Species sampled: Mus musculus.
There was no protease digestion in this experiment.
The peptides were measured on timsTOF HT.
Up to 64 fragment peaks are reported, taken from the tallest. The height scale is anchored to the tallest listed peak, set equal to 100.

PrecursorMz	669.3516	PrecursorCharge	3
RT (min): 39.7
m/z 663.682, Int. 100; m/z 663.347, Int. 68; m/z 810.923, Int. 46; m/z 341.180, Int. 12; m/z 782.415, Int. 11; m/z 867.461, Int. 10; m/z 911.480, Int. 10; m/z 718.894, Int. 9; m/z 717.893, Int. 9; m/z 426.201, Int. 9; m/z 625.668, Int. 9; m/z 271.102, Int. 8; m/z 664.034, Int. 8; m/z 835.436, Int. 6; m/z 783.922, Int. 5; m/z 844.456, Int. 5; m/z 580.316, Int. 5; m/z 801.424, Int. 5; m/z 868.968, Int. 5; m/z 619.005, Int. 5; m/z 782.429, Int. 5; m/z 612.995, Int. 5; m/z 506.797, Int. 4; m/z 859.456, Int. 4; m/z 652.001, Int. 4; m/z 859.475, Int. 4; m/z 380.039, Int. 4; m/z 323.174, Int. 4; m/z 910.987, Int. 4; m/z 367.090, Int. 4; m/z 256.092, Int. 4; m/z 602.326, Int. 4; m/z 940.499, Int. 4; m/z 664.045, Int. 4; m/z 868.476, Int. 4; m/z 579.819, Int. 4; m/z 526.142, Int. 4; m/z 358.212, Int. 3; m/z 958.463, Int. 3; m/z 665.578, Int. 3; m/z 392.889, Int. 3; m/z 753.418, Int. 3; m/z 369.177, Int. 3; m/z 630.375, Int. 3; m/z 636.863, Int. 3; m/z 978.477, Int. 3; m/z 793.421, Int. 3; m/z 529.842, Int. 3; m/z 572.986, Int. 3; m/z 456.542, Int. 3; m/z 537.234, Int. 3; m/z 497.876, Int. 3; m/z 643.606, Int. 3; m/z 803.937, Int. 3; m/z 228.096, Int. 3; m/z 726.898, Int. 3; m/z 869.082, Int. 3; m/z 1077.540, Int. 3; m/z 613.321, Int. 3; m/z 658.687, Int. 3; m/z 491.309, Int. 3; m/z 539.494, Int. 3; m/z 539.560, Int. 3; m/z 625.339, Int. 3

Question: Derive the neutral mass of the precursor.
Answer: Neutral mass: 2005.033 Da; formula: (m/z − 1.00728) × 3.

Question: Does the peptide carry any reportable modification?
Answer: None to report.

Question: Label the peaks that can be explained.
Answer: b(3)-NH3 = 256.092, y(2) = 271.102, b(4)-NH3 = 369.177, b(5)-NH3 = 426.201, y(9)(2+) = 579.819, y(9)(2+) 13C = 580.316, precursor-H2O(3+) = 663.347, precursor-NH3(3+) = 663.682, y(11)(2+) = 717.893, y(12)(2+) = 782.415, y(13)(2+) = 810.923, b(15)-H2O(2+) = 859.475, y(14)(2+) = 867.461, b(15)(2+) = 868.476, y(15)(2+) = 910.987

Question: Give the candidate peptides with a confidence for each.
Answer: {"QGSLGEYLFERLTLKHD": "very high, 99%"}

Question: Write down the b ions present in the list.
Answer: b15.